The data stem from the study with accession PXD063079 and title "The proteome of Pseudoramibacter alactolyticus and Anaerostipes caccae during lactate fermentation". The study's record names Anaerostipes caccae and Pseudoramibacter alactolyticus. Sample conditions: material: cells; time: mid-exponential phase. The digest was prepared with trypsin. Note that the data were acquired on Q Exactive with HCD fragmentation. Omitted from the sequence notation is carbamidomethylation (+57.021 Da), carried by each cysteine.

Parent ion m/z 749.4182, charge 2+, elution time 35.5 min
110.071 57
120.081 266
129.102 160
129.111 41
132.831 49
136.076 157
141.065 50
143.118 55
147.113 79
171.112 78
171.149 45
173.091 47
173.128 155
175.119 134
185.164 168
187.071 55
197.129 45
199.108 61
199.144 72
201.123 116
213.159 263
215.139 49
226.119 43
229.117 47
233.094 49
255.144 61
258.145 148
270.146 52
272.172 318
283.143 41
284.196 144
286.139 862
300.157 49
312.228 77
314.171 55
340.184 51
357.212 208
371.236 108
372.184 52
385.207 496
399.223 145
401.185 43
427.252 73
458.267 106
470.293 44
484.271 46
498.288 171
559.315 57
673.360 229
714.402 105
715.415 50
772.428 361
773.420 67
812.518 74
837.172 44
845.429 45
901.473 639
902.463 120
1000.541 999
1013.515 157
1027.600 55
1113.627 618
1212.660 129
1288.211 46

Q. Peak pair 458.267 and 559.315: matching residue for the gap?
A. The interval measures 101.048 and matches threonine (T), residue mass 101.048.

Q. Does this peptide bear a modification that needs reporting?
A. None to report.

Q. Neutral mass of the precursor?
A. Subtract 1.00728 from the m/z and multiply the result by 2: 1496.822 Da.

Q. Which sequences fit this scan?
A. ADVVIVEVNTSVPR, probability 99%

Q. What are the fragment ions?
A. 171.149 int VV-28, 175.119 y1, 185.164 int VI-28, 187.071 b2, 197.129 int VP, 199.144 int VV, 201.123 int VE-28, 213.159 int VI, 229.117 int VE, 255.144 y2-17, 258.145 a3, 272.172 y2, 286.139 b3, 312.228 int VVI, 314.171 int DVV, 357.212 a4, 371.236 y3, 385.207 b4, 427.252 int DVVI, 458.267 y4, 470.293 a5, 498.288 b5, 559.315 y5, 673.360 y6, 772.428 y7, 901.473 y8, 1000.541 y9, 1113.627 y10

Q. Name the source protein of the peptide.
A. Butyryl-CoA:acetate CoA-transferase (HMP0721_2252, E6MJR7, Pseudoramibacter alactolyticus), residues 149 to 162.

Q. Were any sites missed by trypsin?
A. None were missed.